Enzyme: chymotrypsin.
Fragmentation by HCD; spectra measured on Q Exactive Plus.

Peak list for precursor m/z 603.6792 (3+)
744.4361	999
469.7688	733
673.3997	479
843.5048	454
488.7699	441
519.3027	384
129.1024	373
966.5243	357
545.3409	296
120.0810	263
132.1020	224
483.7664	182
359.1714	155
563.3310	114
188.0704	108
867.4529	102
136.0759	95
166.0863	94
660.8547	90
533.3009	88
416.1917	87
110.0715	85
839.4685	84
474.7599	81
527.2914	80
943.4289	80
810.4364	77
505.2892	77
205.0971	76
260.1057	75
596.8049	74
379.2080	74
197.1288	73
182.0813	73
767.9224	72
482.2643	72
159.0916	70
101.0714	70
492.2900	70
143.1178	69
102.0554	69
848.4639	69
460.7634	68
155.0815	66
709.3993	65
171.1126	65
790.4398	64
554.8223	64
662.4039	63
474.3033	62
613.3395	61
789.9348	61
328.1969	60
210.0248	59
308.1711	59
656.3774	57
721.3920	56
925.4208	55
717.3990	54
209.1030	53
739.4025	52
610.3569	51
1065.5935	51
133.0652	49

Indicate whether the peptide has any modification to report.
Yes, the peptide bears cyclisation to pyroglutamate on the N-terminus.

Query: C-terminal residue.
L/I, that is, leucine or isoleucine.

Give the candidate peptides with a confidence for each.
[Gln->pyro-Glu]-QLKEKEAGVVAQARSVL [near certain, 99%]

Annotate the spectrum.
101.0714 imm(Q), 102.0554 imm(E), 132.1020 y1, 143.1178 int(VA-CO), 171.1126 int(VA), 197.1288 a2, 328.1969 y6-H2O 2+, 474.3033 y4, 474.7599 b9-H2O 2+, 482.2643 b4, 483.7664 b9 2+, 533.3009 b10 2+, 545.3409 y5, 610.3569 b5, 656.3774 y6-NH3, 673.3997 y6, 721.3920 b6-H2O, 739.4025 b6, 744.4361 y7, 789.9348 b15 2+, 790.4398 b15 2+ 13C, 810.4364 b7, 839.4685 b16 2+, 843.5048 y8, 867.4529 b8, 966.5243 b9, 1065.5935 b10

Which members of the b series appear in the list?
b4, b5, b6, b7, b8, b9, b10, b15 and b16.

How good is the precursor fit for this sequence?
The error is +0.1 ppm relative to the theoretical m/z of 603.6791.

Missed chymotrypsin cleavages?
Cleavage did not occur after L2; the total is 1.

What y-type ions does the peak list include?
y1, y4, y5, y6, y7 and y8.